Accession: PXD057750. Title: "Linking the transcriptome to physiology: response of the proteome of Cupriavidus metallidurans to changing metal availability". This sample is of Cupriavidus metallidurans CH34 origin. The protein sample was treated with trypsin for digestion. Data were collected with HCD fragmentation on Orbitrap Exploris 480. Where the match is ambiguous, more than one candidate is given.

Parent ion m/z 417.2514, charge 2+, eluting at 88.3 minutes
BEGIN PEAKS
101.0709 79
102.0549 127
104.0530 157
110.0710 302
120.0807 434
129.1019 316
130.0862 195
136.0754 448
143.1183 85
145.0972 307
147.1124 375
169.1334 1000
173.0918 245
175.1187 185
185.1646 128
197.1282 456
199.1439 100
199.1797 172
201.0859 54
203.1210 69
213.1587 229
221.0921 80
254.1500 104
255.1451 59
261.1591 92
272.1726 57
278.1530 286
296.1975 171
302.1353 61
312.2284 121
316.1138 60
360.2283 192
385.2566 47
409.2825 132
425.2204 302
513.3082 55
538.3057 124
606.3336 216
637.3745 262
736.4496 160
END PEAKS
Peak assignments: 147.1124 is y1 +K, 278.1530 is y2 +M, 425.2204 is y3 +F, 538.3057 is y4 +L, 637.3745 is y5 +V, 736.4496 is y6 +V, 197.1282 is b2 +PV, 296.1975 is b3 +V, 409.2825 is b4 +L, 129.1019 is y1-18, 130.0862 is y1-17, 169.1334 is a2, 185.1646 is internal VL-28, 199.1439 is internal VV, 213.1587 is internal VL, 261.1591 is internal LF, 312.2284 is internal VVL, 360.2283 is internal VLF, 104.0530 is Imm-M, 120.0807 is Imm-F
Sequences that fit:
1. PVVLFMK 99%
Backbone bonds with an ion: 6 of 6
Observed mass: 832.488 Da
Residues the ladder does not order: none